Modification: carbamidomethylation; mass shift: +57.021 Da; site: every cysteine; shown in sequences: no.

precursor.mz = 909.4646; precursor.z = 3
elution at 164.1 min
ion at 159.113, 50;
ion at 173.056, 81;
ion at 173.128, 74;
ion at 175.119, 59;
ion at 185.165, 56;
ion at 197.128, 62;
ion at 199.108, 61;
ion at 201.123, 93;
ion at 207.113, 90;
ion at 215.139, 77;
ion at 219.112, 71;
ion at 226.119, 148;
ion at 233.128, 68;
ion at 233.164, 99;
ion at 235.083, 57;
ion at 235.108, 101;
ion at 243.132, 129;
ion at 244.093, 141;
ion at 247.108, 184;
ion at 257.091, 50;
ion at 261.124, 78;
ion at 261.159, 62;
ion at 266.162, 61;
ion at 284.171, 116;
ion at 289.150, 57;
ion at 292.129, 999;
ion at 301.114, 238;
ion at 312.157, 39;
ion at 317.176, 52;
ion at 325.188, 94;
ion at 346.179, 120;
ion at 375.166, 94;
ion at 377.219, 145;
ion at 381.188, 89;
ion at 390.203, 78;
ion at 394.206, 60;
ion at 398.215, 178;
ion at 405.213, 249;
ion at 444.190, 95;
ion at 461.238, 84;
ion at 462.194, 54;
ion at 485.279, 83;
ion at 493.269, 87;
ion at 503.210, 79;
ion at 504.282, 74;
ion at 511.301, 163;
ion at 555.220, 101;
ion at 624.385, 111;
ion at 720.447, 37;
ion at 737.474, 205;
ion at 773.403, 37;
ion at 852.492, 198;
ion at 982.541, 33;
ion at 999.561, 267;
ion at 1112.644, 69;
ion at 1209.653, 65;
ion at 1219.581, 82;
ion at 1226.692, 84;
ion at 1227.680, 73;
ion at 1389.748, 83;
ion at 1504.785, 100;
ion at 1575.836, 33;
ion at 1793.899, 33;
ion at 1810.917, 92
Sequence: SGFLVGDQISFADYNLFDLLLNHK
Match confidence: 0.99
Elemental formula: C127H188N30O37
Calculated mass: 2725.3752 Da
Precursor mass error: -1.2 ppm
Share of listed intensity explained: 63%
Neutral mass: 2725.372 Da
Peak identities:
ion at 159.113, 50 [?];
ion at 173.056, 81 [int. GD];
ion at 173.128, 74 [int. IS-CO];
ion at 175.119, 59 [?];
ion at 185.165, 56 [?];
ion at 197.128, 62 [?];
ion at 199.108, 61 [?];
ion at 201.123, 93 [int. IS];
ion at 207.113, 90 [int. SF-CO];
ion at 215.139, 77 [?];
ion at 219.112, 71 [int. FA];
ion at 226.119, 148 [?];
ion at 233.128, 68 [?];
ion at 233.164, 99 [int. FL-CO];
ion at 235.083, 57 [?];
ion at 235.108, 101 [int. SF];
ion at 243.132, 129 [?];
ion at 244.093, 141 [int. DQ];
ion at 247.108, 184 [?];
ion at 257.091, 50 [?];
ion at 261.124, 78 [?];
ion at 261.159, 62 [int. FL];
ion at 266.162, 61 [y2-H2O];
ion at 284.171, 116 [y2];
ion at 289.150, 57 [?];
ion at 292.129, 999 [b3];
ion at 301.114, 238 [int. GDQ];
ion at 312.157, 39 [?];
ion at 317.176, 52 [?];
ion at 325.188, 94 [?];
ion at 346.179, 120 [?];
ion at 375.166, 94 [?];
ion at 377.219, 145 [a4];
ion at 381.188, 89 [y3-NH3];
ion at 390.203, 78 [?];
ion at 394.206, 60 [?];
ion at 398.215, 178 [y3];
ion at 405.213, 249 [b4];
ion at 444.190, 95 [?];
ion at 461.238, 84 [?];
ion at 462.194, 54 [?];
ion at 485.279, 83 [?];
ion at 493.269, 87 [?];
ion at 503.210, 79 [?];
ion at 504.282, 74 [b5];
ion at 511.301, 163 [y4];
ion at 555.220, 101 [?];
ion at 624.385, 111 [y5];
ion at 720.447, 37 [y6-NH3];
ion at 737.474, 205 [y6];
ion at 773.403, 37 [?];
ion at 852.492, 198 [y7];
ion at 982.541, 33 [y8-NH3];
ion at 999.561, 267 [y8];
ion at 1112.644, 69 [y9];
ion at 1209.653, 65 [y10-NH3];
ion at 1219.581, 82 [?];
ion at 1226.692, 84 [y10];
ion at 1227.680, 73 [?];
ion at 1389.748, 83 [y11];
ion at 1504.785, 100 [y12];
ion at 1575.836, 33 [y13];
ion at 1793.899, 33 [?];
ion at 1810.917, 92 [?]

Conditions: Experimental condition: organism: Carassius carassius. Protein digestion was performed with trypsin. The experiment used Q Exactive as its mass spectrometer.